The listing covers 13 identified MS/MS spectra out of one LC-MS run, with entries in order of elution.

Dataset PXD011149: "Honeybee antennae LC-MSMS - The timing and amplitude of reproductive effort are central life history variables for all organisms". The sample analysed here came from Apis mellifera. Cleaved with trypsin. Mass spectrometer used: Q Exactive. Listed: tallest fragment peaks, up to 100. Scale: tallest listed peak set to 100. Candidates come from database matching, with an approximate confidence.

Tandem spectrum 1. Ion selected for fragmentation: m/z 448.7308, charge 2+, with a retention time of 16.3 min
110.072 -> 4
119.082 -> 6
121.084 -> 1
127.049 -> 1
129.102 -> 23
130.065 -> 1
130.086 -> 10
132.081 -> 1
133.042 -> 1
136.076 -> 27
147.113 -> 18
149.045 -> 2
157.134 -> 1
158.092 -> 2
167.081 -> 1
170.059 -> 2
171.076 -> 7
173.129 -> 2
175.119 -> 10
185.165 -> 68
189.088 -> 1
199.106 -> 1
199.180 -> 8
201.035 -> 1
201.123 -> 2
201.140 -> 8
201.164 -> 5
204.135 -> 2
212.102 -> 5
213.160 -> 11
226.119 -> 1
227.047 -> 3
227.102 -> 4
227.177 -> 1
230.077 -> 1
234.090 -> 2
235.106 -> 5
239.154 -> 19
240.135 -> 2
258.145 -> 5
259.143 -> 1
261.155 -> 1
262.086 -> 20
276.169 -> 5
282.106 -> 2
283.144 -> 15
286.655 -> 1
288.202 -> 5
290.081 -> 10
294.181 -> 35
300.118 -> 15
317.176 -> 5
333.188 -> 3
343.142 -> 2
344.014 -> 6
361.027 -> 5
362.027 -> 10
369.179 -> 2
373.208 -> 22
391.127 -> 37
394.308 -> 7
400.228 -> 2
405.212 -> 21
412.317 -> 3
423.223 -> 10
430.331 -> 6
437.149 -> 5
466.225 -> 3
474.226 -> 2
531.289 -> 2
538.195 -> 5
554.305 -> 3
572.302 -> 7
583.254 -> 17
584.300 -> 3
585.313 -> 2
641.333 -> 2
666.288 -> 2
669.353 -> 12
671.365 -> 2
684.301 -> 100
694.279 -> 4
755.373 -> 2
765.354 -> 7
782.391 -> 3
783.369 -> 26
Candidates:
1) LVTC[+57.0215]EFK (prob. 99%)
Precursor error: -0.3 ppm
Bond coverage: 6 of 6
Protein: Phosphatidylinositol transfer protein alpha isoform (552183, A0A7M7RA53)
Identified fragments:
147.11 y1
294.18 y2
423.22 y3
583.25 y4
684.30 y5
783.37 y6
213.16 b2
129.10 y1-H2O
130.09 y1-NH3
276.17 y2-H2O
405.21 y3-H2O
666.29 y5-H2O
765.35 y6-H2O
185.17 a2
173.13 int VT-CO
201.12 int VT
234.09 int TC[+57.0215]-CO
262.09 int TC[+57.0215]
290.08 int C[+57.0215]E
391.13 int TC[+57.0215]E
437.15 int C[+57.0215]EF
538.20 int TC[+57.0215]EF
133.04 imm. C(cam)

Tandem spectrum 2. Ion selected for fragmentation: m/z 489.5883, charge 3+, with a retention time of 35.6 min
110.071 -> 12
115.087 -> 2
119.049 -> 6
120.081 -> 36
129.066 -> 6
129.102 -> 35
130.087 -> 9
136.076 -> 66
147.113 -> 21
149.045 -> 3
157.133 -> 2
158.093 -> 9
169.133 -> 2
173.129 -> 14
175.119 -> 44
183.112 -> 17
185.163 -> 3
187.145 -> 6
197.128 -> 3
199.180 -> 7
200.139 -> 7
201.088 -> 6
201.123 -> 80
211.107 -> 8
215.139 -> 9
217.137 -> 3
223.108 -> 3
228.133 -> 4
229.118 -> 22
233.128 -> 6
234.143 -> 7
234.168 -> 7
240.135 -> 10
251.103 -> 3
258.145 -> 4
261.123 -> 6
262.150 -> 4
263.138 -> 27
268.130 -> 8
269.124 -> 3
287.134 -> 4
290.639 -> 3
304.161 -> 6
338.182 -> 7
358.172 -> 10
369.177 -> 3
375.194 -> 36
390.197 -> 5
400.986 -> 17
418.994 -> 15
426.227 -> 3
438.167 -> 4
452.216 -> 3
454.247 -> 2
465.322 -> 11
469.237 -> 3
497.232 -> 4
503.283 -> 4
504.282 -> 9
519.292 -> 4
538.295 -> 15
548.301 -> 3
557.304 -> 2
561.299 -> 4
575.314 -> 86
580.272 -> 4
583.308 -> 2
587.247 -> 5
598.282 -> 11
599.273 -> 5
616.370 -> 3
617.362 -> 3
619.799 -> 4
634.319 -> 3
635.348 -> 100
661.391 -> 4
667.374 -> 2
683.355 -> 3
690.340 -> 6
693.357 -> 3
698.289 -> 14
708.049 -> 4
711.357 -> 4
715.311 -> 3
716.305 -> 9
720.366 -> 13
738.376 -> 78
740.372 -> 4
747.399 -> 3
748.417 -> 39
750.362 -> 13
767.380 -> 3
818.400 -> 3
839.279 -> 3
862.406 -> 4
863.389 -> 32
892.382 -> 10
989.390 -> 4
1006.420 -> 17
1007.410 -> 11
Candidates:
1) EKEQTLYSLAER (prob. 99%)
Precursor error: +1.2 ppm
Bond coverage: 6 of 11
Protein: alanine transaminase (409196, A0A7M7GL01)
Identified fragments:
175.12 y1
304.16 y2
375.19 y3
575.31 y5
738.38 y6
258.15 b2
158.09 y1-NH3
287.13 y2-NH3
358.17 y3-NH3
557.30 y5-H2O
720.37 y6-H2O
240.14 b2-H2O
369.18 b3-H2O
497.23 b4-H2O
598.28 b5-H2O
136.08 imm. Y

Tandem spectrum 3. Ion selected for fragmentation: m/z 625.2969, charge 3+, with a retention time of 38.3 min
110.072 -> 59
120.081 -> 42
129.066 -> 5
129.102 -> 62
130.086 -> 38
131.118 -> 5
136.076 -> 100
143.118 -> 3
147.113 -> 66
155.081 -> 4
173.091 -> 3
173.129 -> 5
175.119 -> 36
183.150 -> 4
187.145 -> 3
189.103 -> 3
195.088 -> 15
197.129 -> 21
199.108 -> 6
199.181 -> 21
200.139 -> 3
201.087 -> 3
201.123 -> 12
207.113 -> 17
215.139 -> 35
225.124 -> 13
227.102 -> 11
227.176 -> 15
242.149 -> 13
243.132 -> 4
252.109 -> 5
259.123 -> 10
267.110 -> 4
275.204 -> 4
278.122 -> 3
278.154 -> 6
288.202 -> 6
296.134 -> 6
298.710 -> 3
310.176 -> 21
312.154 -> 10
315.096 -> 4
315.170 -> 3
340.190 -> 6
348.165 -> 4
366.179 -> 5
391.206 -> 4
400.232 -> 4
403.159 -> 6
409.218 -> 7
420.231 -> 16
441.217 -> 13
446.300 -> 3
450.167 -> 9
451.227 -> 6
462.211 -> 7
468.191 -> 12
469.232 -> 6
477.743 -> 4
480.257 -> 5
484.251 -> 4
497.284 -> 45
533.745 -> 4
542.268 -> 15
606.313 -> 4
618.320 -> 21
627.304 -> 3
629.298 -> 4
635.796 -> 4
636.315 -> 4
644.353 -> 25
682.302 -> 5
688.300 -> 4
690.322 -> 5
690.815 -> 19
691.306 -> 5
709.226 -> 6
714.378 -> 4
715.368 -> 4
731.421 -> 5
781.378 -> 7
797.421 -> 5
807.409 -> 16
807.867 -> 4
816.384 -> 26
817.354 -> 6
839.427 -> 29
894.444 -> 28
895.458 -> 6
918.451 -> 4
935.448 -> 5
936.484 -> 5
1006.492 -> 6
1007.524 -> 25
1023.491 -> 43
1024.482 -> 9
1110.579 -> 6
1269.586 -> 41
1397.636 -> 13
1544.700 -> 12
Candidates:
1) ELSFQADEDRKNHER (prob. 99%)
Precursor error: -1.4 ppm
Bond coverage: 9 of 14
Protein: Myosin heavy chain, muscle isoform X13 (LOC409843, A0A7M7IMM0)
Identified fragments:
175.12 y1
441.22 y3
420.23 y6 2+
477.74 y7 2+
542.27 y8 2+
1269.59 y10
1397.64 y11
1544.70 y12
816.38 y13 2+
243.13 b2
936.48 y7-H2O
469.23 y7-NH3 2+
533.75 y8-NH3 2+
690.32 y11-H2O 2+
690.82 y11-NH3 2+
807.87 y13-NH3 2+
225.12 b2-H2O
312.15 b3-H2O
215.14 a2
110.07 imm. H
120.08 imm. F

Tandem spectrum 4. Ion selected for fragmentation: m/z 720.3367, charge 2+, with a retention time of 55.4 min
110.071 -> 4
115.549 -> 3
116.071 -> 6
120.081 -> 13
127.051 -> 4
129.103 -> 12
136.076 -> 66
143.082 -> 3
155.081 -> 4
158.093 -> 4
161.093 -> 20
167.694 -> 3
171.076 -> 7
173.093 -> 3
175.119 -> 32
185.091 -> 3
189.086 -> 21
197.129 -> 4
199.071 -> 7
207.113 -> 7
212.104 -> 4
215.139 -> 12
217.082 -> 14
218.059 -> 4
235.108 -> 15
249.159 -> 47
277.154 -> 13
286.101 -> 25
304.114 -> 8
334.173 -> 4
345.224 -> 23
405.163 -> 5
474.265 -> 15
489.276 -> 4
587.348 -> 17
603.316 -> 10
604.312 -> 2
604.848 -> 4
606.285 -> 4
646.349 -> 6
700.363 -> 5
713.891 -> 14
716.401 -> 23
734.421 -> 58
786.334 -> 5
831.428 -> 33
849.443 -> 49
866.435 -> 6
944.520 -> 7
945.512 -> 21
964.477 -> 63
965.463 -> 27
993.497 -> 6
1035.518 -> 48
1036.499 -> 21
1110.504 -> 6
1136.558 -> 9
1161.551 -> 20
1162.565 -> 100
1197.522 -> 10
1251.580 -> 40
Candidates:
1) TSDTADDFIEGLR (prob. 99%)
Precursor error: +0.9 ppm
Bond coverage: 10 of 12
Protein: Myosin-2 essential light chain isoform X1 (551149, A0A7M7GKN2)
Identified fragments:
175.12 y1
345.22 y3
474.27 y4
587.35 y5
734.42 y6
849.44 y7
964.48 y8
1035.52 y9
1136.56 y10
1251.58 y11
189.09 b2
304.11 b3
405.16 b4
158.09 y1-NH3
716.40 y6-H2O
831.43 y7-H2O
171.08 b2-H2O
286.10 b3-H2O
161.09 a2
155.08 int TA-H2O
173.09 int TA
199.07 int DT-H2O
217.08 int DT
120.08 imm. F
Another precursor seems to contribute: YLGC[+57.0215]IDLNSLNR [z=2] - b2 277.15, b3 334.17, y4 489.28, y5 603.32, y8 944.52

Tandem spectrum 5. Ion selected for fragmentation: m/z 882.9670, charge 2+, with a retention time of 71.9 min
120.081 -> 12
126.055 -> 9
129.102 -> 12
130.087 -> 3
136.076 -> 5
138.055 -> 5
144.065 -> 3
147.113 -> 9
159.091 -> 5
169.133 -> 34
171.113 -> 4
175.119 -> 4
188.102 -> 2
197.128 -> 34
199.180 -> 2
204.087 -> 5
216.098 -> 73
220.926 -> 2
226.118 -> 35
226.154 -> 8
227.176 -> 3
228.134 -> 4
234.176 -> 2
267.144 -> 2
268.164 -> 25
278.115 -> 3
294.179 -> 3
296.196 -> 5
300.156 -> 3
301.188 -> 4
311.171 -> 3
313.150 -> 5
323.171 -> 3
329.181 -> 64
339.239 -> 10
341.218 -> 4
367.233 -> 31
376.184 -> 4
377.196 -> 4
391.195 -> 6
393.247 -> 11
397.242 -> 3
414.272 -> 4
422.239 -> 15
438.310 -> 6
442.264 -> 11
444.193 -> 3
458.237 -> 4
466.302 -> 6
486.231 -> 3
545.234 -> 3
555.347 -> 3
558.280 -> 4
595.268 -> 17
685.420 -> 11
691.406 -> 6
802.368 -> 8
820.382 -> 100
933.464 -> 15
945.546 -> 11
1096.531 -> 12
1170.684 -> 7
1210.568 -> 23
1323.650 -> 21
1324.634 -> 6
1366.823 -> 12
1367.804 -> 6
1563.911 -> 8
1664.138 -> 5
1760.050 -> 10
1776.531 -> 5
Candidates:
1) TNLIINYLPQSMTEK (prob. 99%)
Precursor error: +3.8 ppm
Bond coverage: 10 of 14
Protein: Sex-lethal homolog isoform X1 (725679, A0A7M7GT27)
Identified fragments:
147.11 y1
377.20 y3
595.27 y5
820.38 y7
933.46 y8
1096.53 y9
1210.57 y10
1323.65 y11
216.10 b2
329.18 b3
442.26 b4
555.35 b5
945.55 b8
129.10 y1-H2O
130.09 y1-NH3
802.37 y7-H2O
458.24 y8-H2O 2+
311.17 b3-H2O
188.10 a2
301.19 a3
414.27 a4
199.18 int LI-CO
226.12 int PQ
227.18 int LI
228.13 int NL
313.15 int PQS
341.22 int NLI
391.20 int INY
545.23 int PQSMT
136.08 imm. Y

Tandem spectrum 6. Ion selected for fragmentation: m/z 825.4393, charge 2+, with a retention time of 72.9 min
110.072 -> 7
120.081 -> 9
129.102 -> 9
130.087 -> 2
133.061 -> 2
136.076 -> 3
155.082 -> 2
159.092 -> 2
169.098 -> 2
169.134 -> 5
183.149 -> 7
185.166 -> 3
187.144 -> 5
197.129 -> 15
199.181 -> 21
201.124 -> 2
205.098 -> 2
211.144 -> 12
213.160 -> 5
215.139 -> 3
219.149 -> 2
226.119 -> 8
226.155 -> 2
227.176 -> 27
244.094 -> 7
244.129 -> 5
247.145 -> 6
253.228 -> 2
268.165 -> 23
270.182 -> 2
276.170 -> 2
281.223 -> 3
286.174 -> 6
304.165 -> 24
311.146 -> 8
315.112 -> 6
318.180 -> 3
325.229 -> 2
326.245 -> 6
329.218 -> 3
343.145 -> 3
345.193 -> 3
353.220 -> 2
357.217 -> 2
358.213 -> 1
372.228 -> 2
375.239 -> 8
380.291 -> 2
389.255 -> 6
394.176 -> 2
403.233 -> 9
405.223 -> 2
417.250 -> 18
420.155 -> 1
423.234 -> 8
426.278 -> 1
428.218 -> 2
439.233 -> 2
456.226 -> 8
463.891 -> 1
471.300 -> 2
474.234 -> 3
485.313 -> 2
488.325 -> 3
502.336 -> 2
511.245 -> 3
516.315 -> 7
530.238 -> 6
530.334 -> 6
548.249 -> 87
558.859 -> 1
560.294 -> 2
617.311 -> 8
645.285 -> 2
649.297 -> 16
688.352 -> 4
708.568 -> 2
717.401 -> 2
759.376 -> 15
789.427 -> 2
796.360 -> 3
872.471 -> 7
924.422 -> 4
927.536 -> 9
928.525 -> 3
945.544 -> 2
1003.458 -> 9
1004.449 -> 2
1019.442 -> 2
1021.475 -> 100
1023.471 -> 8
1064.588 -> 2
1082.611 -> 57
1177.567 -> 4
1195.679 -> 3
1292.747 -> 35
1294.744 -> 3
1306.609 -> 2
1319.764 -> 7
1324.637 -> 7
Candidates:
1) IIVFGVPGAFTPGC[+57.0215]SK (prob. 99%)
Precursor error: -0.4 ppm
Bond coverage: 10 of 15
Protein: Peroxiredoxin-5 (LOC552429, A0A7M7RAC3)
Identified fragments:
394.18 y3
548.25 y5
649.30 y6
796.36 y7
924.42 y9
1021.48 y10
511.25 y10 2+
1177.57 y12
1324.64 y13
227.18 b2
326.25 b3
530.33 b5
129.10 y1-H2O
130.09 y1-NH3
530.24 y5-H2O
1003.46 y10-H2O
1004.45 y10-NH3
199.18 a2
502.34 a5
155.08 int PG
169.13 int VP-CO
185.17 int IV-CO
197.13 int VP
205.10 int FG
213.16 int IV
219.15 int VF-CO
226.12 int PGA
247.15 int VF
304.17 int VFG
315.11 int PGC[+57.0215]
403.23 int VFGV
417.25 int IVFG
474.23 int PGAFT
120.08 imm. F

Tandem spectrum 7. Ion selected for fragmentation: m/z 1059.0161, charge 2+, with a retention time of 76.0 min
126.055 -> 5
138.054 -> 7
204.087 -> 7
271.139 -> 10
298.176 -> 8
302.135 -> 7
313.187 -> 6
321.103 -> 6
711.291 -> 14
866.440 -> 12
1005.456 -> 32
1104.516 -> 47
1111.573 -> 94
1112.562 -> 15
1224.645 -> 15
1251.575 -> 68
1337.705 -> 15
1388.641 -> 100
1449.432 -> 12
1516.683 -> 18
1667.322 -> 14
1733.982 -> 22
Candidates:
1) IGTESLQHFVNTWC[+57.0215]TAPR (prob. 90%)
Precursor error: +0.8 ppm
Bond coverage: 5 of 17
Protein: Cytochrome b-c1 complex subunit 2, mitochondrial (552671, A0A7M7R8Q3)
Identified fragments:
1005.46 y8
1104.52 y9
1251.58 y10
1388.64 y11
1516.68 y12
866.44 b8
1112.56 b10

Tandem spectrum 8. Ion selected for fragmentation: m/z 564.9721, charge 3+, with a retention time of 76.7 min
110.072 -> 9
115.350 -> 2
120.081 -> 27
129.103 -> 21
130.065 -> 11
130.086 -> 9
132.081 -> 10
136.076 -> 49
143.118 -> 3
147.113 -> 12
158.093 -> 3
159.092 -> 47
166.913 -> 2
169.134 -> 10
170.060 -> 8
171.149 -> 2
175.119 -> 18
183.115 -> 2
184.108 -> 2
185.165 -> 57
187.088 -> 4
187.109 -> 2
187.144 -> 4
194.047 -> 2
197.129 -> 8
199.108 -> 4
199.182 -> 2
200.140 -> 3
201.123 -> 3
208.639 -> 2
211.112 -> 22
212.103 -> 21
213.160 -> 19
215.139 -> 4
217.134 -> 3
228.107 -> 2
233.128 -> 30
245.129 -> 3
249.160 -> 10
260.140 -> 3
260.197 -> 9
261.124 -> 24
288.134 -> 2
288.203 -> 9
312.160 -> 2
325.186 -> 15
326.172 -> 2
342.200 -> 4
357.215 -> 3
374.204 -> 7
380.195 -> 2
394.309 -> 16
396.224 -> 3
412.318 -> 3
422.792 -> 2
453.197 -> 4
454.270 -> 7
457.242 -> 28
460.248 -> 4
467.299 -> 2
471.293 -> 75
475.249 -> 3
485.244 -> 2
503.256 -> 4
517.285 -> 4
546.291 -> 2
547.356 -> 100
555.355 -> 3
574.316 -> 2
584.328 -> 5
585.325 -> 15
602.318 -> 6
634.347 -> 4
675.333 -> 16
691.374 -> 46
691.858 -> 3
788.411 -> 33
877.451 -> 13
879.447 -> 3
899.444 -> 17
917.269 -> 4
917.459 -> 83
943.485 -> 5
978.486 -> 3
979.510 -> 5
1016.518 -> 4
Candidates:
1) IVEPYITWGYPNLK (prob. 99%)
Precursor error: +1.3 ppm
Bond coverage: 10 of 13
Protein: Large ribosomal subunit protein uL30 (107964351, A0A7M7IKY1)
Identified fragments:
147.11 y1
260.20 y2
471.29 y4
634.35 y5
691.37 y6
877.45 y7
978.49 y8
546.29 y9 2+
213.16 b2
342.20 b3
602.32 b5
129.10 y1-H2O
130.09 y1-NH3
357.22 y3-NH3
454.27 y4-NH3
185.17 a2
325.19 int PNL
326.17 int VEP
374.20 int PYI
136.08 imm. Y
159.09 imm. W

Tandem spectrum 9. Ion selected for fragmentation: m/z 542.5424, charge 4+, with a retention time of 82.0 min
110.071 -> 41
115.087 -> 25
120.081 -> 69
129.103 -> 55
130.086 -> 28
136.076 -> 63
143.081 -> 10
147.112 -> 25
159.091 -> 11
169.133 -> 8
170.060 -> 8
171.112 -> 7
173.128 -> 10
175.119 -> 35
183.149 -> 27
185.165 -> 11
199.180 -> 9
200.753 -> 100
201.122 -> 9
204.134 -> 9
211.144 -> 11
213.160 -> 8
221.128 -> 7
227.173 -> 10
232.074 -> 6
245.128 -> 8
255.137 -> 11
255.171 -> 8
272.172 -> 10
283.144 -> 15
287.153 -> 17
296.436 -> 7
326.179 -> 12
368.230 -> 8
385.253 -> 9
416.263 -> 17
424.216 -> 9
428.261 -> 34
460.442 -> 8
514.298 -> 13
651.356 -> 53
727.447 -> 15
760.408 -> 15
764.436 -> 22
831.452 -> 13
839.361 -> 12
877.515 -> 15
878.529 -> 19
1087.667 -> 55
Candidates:
1) AAVNAGHADC[+57.0215]IPILLHEIPR (prob. 90%)
Precursor error: +1.7 ppm
Bond coverage: 9 of 19
Protein: Uncharacterized protein LOC409180 isoform X1 (LOC409180, A0A7M7IMH5)
Identified fragments:
175.12 y1
272.17 y2
385.25 y3
514.30 y4
651.36 y5
326.18 y5 2+
764.44 y6
877.52 y7
1087.67 y9
143.08 b2
368.23 y3-NH3
115.09 a2
110.07 imm. H

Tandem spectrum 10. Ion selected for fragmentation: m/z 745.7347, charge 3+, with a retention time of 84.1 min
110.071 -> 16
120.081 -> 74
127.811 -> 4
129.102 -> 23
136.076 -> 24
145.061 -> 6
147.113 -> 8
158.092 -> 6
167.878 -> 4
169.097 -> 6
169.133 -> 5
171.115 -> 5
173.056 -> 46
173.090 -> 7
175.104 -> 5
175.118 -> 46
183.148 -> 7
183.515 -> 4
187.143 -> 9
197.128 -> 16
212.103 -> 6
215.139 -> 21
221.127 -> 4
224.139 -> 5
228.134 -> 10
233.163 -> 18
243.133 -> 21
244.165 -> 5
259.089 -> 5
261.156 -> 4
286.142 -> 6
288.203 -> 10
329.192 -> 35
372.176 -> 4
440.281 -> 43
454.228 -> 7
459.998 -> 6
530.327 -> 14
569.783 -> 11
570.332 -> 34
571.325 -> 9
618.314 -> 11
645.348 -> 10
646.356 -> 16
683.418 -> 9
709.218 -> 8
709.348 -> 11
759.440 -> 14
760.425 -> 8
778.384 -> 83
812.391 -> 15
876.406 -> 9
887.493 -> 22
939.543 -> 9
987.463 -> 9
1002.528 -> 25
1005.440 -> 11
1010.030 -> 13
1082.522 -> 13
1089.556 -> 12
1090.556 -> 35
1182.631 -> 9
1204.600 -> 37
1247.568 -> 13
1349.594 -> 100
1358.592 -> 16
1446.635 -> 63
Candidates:
1) FPAVGEPNLQATAQQLGLAPGR (prob. 90%)
Precursor error: +0.7 ppm
Bond coverage: 6 of 21
Protein: protein O-GlcNAc transferase (LOC551425, A0A7M7R9W3)
Identified fragments:
175.12 y1
329.19 y3
570.33 y6
683.42 y7
939.54 y9
812.39 b8
158.09 y1-NH3
760.43 y15-H2O 2+
120.08 imm. F

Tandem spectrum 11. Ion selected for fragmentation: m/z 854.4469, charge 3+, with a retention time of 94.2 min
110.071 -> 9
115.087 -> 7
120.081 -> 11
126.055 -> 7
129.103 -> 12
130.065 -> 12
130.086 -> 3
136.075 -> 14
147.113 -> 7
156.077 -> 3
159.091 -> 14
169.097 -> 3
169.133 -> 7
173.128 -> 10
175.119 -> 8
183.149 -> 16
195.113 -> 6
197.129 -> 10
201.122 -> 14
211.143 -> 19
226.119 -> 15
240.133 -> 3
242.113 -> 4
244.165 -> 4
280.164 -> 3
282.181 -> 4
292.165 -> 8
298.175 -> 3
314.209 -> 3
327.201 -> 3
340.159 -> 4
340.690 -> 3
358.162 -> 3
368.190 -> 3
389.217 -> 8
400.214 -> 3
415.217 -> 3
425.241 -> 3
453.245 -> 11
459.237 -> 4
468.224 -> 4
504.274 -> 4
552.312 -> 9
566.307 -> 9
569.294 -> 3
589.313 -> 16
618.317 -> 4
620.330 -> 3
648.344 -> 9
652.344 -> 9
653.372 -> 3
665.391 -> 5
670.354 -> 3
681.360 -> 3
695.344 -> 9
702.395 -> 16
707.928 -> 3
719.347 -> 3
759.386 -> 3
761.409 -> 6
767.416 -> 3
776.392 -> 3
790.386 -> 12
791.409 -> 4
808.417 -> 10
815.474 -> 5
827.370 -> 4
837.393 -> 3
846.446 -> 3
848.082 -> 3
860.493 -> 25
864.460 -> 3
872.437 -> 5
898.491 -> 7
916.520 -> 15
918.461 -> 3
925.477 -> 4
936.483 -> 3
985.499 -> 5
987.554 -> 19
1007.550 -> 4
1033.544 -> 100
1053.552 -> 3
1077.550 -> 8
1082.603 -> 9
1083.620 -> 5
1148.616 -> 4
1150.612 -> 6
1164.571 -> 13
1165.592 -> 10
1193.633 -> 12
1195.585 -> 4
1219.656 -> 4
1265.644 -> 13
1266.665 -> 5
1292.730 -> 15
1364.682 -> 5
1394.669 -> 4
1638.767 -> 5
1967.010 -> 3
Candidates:
1) GTTPQNLVISWTVMPQIEHNAPK (prob. 90%)
Precursor error: +3.2 ppm
Bond coverage: 10 of 22
Protein: Neuroglian isoform X1 (411829, A0A7M7MKH7)
Identified fragments:
147.11 y1
244.17 y2
566.31 y5
695.34 y6
808.42 y7
936.48 y8
1033.54 y9
1164.57 y10
1364.68 y12
925.48 y16 2+
129.10 y1-H2O
130.09 y1-NH3
298.18 y3-NH3
791.41 y7-NH3
918.46 y8-H2O
1193.63 y21-NH3 2+
242.11 b3-H2O
327.20 int NLV
340.16 int PQN
453.25 int PQNL
552.31 int PQNLV
665.39 int PQNLVI
719.35 int PQIEHN
110.07 imm. H
159.09 imm. W

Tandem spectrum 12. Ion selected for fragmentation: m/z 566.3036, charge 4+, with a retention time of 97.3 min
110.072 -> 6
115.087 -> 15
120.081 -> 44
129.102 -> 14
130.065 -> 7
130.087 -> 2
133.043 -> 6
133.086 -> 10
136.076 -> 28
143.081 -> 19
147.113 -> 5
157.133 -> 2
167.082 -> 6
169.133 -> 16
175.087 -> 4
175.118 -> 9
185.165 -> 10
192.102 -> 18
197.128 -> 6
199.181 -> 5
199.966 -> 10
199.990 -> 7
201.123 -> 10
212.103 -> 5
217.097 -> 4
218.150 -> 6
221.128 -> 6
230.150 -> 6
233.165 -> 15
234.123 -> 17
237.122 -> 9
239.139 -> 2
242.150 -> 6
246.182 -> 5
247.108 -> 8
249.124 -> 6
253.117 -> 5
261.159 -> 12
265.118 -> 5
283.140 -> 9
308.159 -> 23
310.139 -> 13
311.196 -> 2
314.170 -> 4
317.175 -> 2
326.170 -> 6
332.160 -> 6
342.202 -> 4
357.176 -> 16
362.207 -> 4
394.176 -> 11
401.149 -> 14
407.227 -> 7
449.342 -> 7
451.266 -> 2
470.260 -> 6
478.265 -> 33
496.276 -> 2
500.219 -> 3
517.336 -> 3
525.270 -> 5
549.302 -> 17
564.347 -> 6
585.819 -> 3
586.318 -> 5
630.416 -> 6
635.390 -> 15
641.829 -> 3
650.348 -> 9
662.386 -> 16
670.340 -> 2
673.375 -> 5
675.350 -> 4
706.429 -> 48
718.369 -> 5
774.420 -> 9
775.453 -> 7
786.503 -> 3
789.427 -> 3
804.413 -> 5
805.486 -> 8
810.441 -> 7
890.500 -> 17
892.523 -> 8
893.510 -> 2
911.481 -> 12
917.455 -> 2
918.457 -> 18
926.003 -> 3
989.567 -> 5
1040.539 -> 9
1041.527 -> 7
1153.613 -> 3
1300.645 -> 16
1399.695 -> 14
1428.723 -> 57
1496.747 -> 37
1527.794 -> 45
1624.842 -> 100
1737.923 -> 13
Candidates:
1) YTFLIPVEEGFRPSPRPEK (prob. 98%)
Precursor error: +0.4 ppm
Bond coverage: 10 of 18
Protein: Fasciclin-1 isoform X1 (LOC411344, A0A7M7MN03)
Identified fragments:
147.11 y1
810.44 y7
585.82 y10 2+
650.35 y11 2+
1428.72 y12
1527.79 y13
1624.84 y14
1737.92 y15
926.00 y16 2+
265.12 b2
525.27 b4
129.10 y1-H2O
130.09 y1-NH3
1153.61 y10-NH3
641.83 y11-NH3 2+
804.41 y14-NH3 2+
247.11 b2-H2O
394.18 b3-H2O
718.37 b12-NH3 2+
237.12 a2
308.16 int PVE-H2O
326.17 int PVE
362.21 int TFL
120.08 imm. F
136.08 imm. Y

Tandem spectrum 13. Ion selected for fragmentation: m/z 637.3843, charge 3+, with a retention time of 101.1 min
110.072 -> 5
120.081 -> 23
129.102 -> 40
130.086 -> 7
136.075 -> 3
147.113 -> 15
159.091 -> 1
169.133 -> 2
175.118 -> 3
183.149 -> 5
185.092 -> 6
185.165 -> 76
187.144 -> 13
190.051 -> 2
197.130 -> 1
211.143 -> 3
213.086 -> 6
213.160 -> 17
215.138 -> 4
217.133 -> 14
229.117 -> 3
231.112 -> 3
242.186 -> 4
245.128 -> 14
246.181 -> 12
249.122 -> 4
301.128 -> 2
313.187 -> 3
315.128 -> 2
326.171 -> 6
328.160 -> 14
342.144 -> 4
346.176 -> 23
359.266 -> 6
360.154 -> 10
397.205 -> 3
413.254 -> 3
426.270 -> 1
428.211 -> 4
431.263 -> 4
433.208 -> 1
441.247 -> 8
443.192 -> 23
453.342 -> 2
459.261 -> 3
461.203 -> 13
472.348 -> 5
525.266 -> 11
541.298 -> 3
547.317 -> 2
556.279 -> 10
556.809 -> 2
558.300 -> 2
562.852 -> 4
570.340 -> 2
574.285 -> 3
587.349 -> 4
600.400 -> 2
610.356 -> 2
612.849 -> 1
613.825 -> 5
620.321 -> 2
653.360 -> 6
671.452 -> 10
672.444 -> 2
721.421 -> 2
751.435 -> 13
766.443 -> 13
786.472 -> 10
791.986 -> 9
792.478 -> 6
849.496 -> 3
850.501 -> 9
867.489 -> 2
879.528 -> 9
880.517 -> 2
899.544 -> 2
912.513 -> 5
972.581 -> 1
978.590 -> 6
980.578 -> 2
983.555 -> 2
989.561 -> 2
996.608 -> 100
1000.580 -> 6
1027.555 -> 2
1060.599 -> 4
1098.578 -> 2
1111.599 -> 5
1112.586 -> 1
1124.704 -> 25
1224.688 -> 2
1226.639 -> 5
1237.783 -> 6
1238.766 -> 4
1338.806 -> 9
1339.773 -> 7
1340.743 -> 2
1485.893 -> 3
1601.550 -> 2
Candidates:
1) VIDPFTIKPLDAQLIVK (prob. 99%)
Precursor error: +1.2 ppm
Bond coverage: 14 of 16
Protein: transketolase (550804, A0A7M7R943)
Identified fragments:
147.11 y1
246.18 y2
359.27 y3
472.35 y4
600.40 y5
671.45 y6
786.47 y7
899.54 y8
996.61 y9
1124.70 y10
562.85 y10 2+
1237.78 y11
1485.89 y13
791.99 y14 2+
849.50 y15 2+
213.16 b2
129.10 y1-H2O
130.09 y1-NH3
978.59 y9-H2O
185.17 a2
183.15 int PL-CO
185.09 int DP-CO
187.14 int TI-CO
197.13 int TI-H2O
211.14 int PL
213.09 int DP
215.14 int TI
217.13 int PF-CO
229.12 int ID
231.11 int FT-H2O
242.19 int IK
245.13 int PF
249.12 int FT
313.19 int AQL
315.13 int DAQ
326.17 int IDP
346.18 int PFT
360.15 int DPF
397.21 int PLDA
426.27 int AQLI
428.21 int LDAQ
459.26 int PFTI
461.20 int DPFT
525.27 int PLDAQ
120.08 imm. F